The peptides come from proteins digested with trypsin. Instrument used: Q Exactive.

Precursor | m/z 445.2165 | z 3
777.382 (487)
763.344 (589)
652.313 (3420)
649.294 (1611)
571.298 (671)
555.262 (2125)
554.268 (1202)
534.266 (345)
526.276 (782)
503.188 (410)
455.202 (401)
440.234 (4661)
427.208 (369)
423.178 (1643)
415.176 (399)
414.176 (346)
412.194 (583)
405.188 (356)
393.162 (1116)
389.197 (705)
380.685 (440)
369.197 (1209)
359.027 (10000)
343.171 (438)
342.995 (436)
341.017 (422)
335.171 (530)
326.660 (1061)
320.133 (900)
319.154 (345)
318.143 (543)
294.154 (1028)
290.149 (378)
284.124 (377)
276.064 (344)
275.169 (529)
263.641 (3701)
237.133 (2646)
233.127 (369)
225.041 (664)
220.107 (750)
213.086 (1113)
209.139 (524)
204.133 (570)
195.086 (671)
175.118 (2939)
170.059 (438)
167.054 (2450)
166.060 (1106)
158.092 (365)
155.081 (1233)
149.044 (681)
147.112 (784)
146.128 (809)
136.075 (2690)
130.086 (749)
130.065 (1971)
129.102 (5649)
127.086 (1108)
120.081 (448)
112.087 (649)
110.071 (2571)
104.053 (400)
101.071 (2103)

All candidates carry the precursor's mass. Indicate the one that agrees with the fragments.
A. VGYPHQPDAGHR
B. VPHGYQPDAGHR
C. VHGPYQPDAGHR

C
Totals of matched b and y ions: 7 for A, 7 for B and 9 for C.

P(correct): 0.99
Ion assignments:
imm. Q 101.07
imm. H 110.07
imm. R-NH3 112.09
imm. Y 136.08
y1-NH3 158.09
y1 175.12
a2 209.14
b2 237.13
internal PDA 284.12
b3 294.15
y6-NH3++ 318.14
y6++ 326.66
y3 369.20
y11+++ 412.19
y4 440.23
internal HGPY 455.20
a5 526.28
b5 554.27
y5 555.26
y6 652.31
y7-NH3 763.34